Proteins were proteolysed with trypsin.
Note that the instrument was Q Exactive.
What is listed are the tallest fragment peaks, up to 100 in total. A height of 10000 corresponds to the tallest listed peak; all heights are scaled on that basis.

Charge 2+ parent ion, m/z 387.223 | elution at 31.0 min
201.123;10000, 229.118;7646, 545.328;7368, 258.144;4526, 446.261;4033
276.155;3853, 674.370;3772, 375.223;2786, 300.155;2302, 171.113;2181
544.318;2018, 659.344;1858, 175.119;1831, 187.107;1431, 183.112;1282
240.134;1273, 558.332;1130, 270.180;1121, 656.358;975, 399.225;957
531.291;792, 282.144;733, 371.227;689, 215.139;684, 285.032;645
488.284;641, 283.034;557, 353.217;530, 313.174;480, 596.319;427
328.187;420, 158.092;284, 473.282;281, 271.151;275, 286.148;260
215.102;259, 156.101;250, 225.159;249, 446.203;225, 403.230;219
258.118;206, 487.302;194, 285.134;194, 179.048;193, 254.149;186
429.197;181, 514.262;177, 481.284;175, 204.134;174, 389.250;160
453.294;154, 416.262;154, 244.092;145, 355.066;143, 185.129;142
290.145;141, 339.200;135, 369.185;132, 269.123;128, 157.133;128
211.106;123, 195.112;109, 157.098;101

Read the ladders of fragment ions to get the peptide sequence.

The precursor appears at m/z 387.223 with charge 2+; its neutral mass is 772.431 Da.

y-ion ladder, read starting at the C-terminus, from H2O plus a proton (19.018):
y2 276.155: +257.137 = possibly E + K, or R + T (order not shown)
y3 375.223: +99.068 = V
y4 446.261: +71.038 = A
y5 545.328: +99.067 = V
y6 674.370: +129.042 = E
Between the last y ion and the whole peptide (MH+): 99.07 = V

b ions: N-terminus first, starting mass one proton (1.007):
b2 229.118: +228.111 = possibly D + L/I, or E + V, or M + P (order not shown)
b3 328.187: +99.069 = V
b4 399.225: +71.038 = A
Delta mass, final b ion to full peptide (MH+ minus water): 356.20 = an unassigned stretch

So far the sequence reads VEVAV[gap 257.137], with masses in place of the unread parts.

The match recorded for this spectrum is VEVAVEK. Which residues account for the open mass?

257.137 = EK (calculated 257.138)
Peptide mass: 772.433 Da (calculated).

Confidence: 99%
Fragment ions: y2 (276.155) | y3 (375.223) | y4 (446.261) | y5 (545.328) | y6 (674.370) | b2 (229.118) | b3 (328.187) | b4 (399.225) | y2-H2O (258.144) | y6-H2O (656.358) | b2-H2O (211.106) | a2 (201.123) | a4 (371.227) | internal VA (171.113) | internal VAV (270.180)
Looks chimeric with: IDAGIQR (2+, m/z 386.72): y1 (175.119) | b3 (300.155) | y3 (416.262) | y4 (473.282) | y5 (544.318) | y6 (659.344)